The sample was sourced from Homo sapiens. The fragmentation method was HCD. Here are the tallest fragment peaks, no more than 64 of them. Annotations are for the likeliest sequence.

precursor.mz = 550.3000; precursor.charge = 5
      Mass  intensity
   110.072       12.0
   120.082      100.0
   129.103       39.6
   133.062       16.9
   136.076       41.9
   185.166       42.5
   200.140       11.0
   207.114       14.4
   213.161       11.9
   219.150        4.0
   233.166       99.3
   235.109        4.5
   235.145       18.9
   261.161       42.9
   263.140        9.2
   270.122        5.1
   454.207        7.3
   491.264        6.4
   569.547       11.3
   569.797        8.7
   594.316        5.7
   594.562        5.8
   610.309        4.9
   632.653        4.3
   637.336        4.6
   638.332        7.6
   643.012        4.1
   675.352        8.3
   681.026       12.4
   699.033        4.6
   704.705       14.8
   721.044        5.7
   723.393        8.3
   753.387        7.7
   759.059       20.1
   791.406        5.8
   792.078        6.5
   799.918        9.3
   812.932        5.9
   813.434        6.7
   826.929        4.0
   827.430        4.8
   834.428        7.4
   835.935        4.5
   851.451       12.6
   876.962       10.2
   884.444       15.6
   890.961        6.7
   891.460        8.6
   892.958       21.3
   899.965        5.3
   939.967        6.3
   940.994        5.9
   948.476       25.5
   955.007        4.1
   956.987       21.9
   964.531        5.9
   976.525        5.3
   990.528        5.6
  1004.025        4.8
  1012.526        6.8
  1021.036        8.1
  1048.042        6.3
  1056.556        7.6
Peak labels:
m/z 133.06: y1
m/z 270.12: y2
m/z 454.21: y4
m/z 610.31: y5
m/z 723.39: y6
m/z 851.45: y7
m/z 964.53: y8
m/z 799.92: y12 2+
m/z 892.96: y13 2+
m/z 956.99: y14 2+
m/z 638.33: y14 3+
m/z 1021.04: y15 2+
m/z 681.03: y15 3+
m/z 1056.56: y16 2+
m/z 704.71: y16 3+
m/z 759.06: y17 3+
m/z 792.08: y18 3+
m/z 261.16: b2
m/z 834.43: y7-NH3
m/z 791.41: y12-NH3 2+
m/z 884.44: y13-NH3 2+
m/z 948.48: y14-NH3 2+
m/z 1012.53: y15-NH3 2+
m/z 1048.04: y16-NH3 2+
m/z 233.17: a2
m/z 185.17: int(LV-CO)
m/z 200.14: int(AK)
m/z 207.11: int(YA-CO)
m/z 213.16: int(LV)
m/z 235.11: int(YA)
m/z 235.15: int(VY-CO)
m/z 263.14: int(VY)
m/z 491.26: int(YAKQ)
m/z 110.07: imm(H)
m/z 120.08: imm(F)
m/z 136.08: imm(Y)
Proposed peptide: LFLVYAKQWWREYLQIRPSHN
Est. probability: 0.99
Next best: nothing close
Chemical formula: C132H191N35O30; Precursor error: +5.1 ppm; Matched intensity: 77%; Organism: Homo sapiens